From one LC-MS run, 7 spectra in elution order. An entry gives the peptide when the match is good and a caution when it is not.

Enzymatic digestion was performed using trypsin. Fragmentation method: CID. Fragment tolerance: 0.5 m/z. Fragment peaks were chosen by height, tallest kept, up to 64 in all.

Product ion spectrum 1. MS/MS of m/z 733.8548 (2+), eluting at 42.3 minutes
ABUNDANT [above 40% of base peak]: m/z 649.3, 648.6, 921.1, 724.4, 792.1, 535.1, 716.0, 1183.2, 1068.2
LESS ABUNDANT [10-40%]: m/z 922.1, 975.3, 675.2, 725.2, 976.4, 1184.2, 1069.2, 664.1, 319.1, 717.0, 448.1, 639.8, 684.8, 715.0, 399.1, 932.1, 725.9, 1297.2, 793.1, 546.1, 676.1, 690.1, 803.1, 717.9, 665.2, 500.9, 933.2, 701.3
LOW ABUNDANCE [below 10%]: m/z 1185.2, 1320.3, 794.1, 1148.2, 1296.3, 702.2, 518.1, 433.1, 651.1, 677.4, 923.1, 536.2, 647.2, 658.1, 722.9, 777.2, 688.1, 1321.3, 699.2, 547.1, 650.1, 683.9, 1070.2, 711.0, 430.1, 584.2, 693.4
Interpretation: VALDFEQESETAK
Confidence: secure, 99%
Theoretical neutral mass: 1465.6937 Da
Intensity explained: 61%
Backbone bonds with an ion: 10 of 12
Fragment matches:
649.3: y(11) 2+
921.1: y(8)
724.4: precursor-H2O 2+
792.1: y(7)
535.1: y(5)
1183.2: y(10)
1068.2: y(9)
922.1: y(8) M+1
675.2: b(6)
1184.2: y(10) M+1
1069.2: y(9) M+1
664.1: y(6)
319.1: y(3)
448.1: y(4)
399.1: b(4)
932.1: b(8)
793.1: y(7) M+1
546.1: b(5)
676.1: b(6) M+1
803.1: b(7)
665.2: y(6) M+1
933.2: b(8) M+1
1320.3: b(12)
1148.2: b(10)
1296.3: y(11)
518.1: a(5) or y(5)-NH3
536.2: y(5) M+1
658.1: b(6)-NH3
1321.3: b(12) M+1
547.1: b(5) M+1
430.1: y(4)-H2O

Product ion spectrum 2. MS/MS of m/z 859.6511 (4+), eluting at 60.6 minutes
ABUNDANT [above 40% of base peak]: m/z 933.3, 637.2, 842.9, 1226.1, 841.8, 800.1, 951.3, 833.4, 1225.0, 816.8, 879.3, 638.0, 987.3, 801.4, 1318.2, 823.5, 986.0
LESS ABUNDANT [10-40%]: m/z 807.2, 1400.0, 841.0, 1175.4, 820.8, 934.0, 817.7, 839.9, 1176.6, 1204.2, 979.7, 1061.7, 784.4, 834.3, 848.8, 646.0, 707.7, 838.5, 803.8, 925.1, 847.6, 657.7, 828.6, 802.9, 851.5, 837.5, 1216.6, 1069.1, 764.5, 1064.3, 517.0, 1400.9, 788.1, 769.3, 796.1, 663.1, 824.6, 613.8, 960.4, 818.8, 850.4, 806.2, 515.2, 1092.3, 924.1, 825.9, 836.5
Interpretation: GAIM[+15.9949]DTQAVVEGC[+57.0215]SSGHIAGYGGDVWYPQPAPK as its M+1 isotope
Confidence: favoured, 80%
Fragment matches:
637.2: y(6)
800.1: y(7)
951.3: b(19) 2+
1225.0: b(25) 2+
638.0: y(6) M+1
1318.2: b(26) 2+
1400.0: b(27) 2+
1175.4: b(24) 2+
979.7: b(20) 2+
657.7: y(12) 2+

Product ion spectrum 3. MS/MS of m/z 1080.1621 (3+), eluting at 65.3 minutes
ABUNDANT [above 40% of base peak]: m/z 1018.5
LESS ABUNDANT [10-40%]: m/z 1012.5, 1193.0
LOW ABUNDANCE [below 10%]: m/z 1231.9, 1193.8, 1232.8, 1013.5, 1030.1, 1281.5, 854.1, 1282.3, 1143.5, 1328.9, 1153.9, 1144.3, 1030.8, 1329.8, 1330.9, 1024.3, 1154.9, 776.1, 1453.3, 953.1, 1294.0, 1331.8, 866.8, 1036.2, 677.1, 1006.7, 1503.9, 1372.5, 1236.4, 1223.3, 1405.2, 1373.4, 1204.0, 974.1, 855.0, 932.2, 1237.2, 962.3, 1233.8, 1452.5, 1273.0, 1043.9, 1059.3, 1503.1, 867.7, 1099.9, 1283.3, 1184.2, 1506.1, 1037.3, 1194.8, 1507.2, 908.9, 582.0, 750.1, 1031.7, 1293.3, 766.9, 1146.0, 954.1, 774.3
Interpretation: DAPM[+15.9949]FVVGVNEHEYKPDLDIVSNASC[+57.0215]TTN
Confidence: secure, 99%
Theoretical neutral mass: 3237.4594 Da
Intensity explained: 61%
Backbone bonds with an ion: 10 of 28
Fragment matches:
1018.5: y(27) 3+
1012.5: y(27)-NH3 3+ or y(27)-H2O 3+
1193.0: b(21) 2+
1231.9: y(22) 2+
1281.5: y(23) 2+
854.1: y(8)
1143.5: b(20) 2+
1328.9: b(24) 2+
1153.9: y(20) 2+
776.1: b(7)
953.1: y(9)
866.8: b(15) 2+
677.1: b(6)
1372.5: b(25) 2+
1236.4: b(22) 2+
855.0: y(8) M+1
954.1: y(9) M+1

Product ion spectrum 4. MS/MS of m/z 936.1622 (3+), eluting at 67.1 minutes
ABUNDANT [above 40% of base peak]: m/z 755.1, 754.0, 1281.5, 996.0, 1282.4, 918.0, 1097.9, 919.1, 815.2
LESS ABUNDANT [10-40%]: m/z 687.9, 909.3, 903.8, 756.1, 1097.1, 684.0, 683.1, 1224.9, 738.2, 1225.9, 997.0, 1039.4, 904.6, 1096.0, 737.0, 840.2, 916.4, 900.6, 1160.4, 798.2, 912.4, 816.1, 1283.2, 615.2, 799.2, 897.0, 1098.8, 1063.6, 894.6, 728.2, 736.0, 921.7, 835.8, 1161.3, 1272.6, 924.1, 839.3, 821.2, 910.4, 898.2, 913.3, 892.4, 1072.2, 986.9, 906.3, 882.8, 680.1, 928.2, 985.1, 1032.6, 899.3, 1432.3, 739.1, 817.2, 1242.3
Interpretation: AQRPNIPGQELGITSDEALSLEELPK as its M+1 isotope
Confidence: secure, 99%
Theoretical neutral mass: 2804.4556 Da
Intensity explained: 28%
Backbone bonds with an ion: 10 of 25
Fragment matches:
1281.5: b(24) 2+
996.0: b(19) 2+
815.2: y(7)
687.9: b(13) 2+
903.8: b(17) 2+
738.2: b(14) 2+
1039.4: b(20) 2+
1096.0: b(21) 2+
1160.4: b(22) 2+
912.4: y(25) 3+
816.1: y(7) M+1
615.2: y(5)
1063.6: y(20) 2+ or a(10)
839.3: b(16) 2+
986.9: y(18) 2+ or b(19)-H2O 2+

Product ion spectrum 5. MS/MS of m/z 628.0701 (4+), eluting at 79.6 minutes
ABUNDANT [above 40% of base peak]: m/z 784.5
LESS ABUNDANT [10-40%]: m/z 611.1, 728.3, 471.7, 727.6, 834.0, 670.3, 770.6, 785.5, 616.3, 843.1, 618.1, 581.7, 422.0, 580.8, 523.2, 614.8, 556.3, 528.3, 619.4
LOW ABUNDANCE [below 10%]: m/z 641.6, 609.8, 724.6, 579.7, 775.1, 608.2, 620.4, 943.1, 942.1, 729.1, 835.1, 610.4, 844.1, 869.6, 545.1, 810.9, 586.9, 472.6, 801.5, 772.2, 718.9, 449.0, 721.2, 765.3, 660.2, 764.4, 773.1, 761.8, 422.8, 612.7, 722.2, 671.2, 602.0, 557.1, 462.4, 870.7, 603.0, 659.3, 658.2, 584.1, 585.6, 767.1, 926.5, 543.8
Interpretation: AEATDVANAVLDGSDAILLGAETHR
Confidence: uncertain, 55%
Other contenders: AEATDVANAVLDGTDGILLGAETHR (outside chance, 35%)
Different peptides fit this precursor.
Fragment matches, taking the likeliest candidate:
784.5: y(15) 2+
728.3: y(14) 2+
834.0: y(16) 2+
670.3: y(6)
770.6: y(23) 3+
618.1: y(18) 3+
671.2: y(6) M+1

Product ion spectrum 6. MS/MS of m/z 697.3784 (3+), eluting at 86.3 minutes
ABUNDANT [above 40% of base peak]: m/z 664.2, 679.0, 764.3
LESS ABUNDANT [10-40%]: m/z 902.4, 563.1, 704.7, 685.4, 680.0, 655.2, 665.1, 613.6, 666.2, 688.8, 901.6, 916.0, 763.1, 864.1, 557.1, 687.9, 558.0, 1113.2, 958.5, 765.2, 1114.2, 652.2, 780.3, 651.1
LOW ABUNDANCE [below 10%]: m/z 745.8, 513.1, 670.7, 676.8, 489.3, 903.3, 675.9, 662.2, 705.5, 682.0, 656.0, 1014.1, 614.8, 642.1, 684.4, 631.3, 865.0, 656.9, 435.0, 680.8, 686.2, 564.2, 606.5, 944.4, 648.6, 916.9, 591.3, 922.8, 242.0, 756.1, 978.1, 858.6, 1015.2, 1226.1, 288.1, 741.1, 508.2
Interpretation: LQN[+0.9840]GVTATDLVLTVTQM[+15.9949]LR
Confidence: probable, 90%
Theoretical neutral mass: 2089.1089 Da
Intensity explained: 53%
Backbone bonds with an ion: 11 of 18
Fragment matches:
664.2: y(5)
764.3: b(15) 2+
902.4: b(17) 2+
563.1: y(4)
704.7: b(14)-H2O 2+
655.2: b(13)-H2O 2+
665.1: y(5) M+1
613.6: b(12) 2+
916.0: y(17)-H2O 2+
763.1: y(6)
864.1: y(7)
557.1: b(11) 2+
1113.2: b(11)
958.5: b(18) 2+
780.3: y(14)-H2O 2+
513.1: b(5)
489.3: y(8) 2+
1014.1: b(10)
865.0: y(7) M+1
435.0: y(3)
564.2: y(4) M+1
242.0: b(2)
1015.2: b(10) M+1
288.1: y(2)

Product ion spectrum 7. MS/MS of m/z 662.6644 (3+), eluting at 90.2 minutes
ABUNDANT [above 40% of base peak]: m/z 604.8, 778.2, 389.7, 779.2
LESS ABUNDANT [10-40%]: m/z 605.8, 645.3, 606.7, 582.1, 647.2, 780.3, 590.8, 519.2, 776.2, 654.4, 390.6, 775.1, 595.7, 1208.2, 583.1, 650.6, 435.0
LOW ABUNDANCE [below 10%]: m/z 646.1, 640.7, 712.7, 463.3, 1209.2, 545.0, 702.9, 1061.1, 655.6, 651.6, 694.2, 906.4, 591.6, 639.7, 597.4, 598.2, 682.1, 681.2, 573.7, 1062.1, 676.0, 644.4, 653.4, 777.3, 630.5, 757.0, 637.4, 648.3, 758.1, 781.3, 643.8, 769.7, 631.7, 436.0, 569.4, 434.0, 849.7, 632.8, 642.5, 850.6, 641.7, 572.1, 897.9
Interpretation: EGNFDIVGNN[+0.9840]FPVFFIR
Confidence: probable, 90%
Theoretical neutral mass: 1984.9683 Da
Intensity explained: 45%
Backbone bonds with an ion: 11 of 16
Fragment matches:
604.8: b(11) 2+
778.2: y(6)
389.7: y(6) 2+
582.1: y(4)
776.2: b(14) 2+
775.1: b(7)
595.7: b(11)-H2O 2+
1208.2: b(11)
435.0: y(3)
712.7: y(12) 2+
463.3: y(7) 2+
1209.2: b(11) M+1
545.0: b(5)-H2O
906.4: b(16) 2+
681.2: y(5)
676.0: b(6)
769.7: y(13) 2+
849.7: b(15) 2+